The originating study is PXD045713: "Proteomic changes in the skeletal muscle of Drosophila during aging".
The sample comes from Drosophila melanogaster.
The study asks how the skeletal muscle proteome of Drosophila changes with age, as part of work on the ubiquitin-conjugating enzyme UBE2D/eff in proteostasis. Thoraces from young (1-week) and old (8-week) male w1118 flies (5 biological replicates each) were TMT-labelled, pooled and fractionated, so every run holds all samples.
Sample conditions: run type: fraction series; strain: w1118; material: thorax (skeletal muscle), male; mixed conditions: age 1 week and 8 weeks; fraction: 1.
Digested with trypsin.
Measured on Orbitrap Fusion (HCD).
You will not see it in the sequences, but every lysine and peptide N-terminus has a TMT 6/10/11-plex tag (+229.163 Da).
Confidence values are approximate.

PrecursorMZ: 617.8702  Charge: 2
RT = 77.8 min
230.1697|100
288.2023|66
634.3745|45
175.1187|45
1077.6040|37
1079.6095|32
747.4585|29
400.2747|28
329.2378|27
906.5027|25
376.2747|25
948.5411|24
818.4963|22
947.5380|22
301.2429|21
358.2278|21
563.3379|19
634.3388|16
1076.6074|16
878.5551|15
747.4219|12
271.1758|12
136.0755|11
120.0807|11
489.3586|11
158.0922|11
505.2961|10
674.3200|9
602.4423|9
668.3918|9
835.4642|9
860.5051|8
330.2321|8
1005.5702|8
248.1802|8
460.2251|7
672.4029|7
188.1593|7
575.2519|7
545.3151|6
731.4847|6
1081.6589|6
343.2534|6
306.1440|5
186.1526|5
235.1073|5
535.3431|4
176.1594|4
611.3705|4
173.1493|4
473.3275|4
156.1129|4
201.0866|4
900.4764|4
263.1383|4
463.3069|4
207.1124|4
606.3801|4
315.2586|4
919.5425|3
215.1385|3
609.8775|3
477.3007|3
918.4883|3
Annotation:
y1 +R: 175.12
y2 +I: 288.20
y6: 672.40
y7 +Y: 835.46
y8 +A: 906.50
b1 +V: 329.24
b2 +A: 400.27
b3 +Y: 563.34
b4 +A: 634.37
b5 +L: 747.46
b6 +A: 818.50
b7 +E: 947.54
y1-NH3: 158.09
y2-NH3: 271.18
a1: 301.24
a3: 535.34
a4: 606.38
a7: 919.54
internal AE: 201.09
internal AY-CO: 207.11
internal AY: 235.11
internal AYA: 306.14
imm Y: 136.08
cleaved tag: 230.17
b7 M+1: 948.54
Proposed sequence: VAYALAEIR
How sure: high
Modified residues: only the fixed ones
Chemical formula: C54[13C]4H96N13[15N]O15
Error: -2.1 ppm
Backbone bonds with an ion: 8 of 8
From protein: Quaking related 58E-2, isoform A (qkr58E-2, Q9W254)
Protein positions: 215-223
Organism: Drosophila melanogaster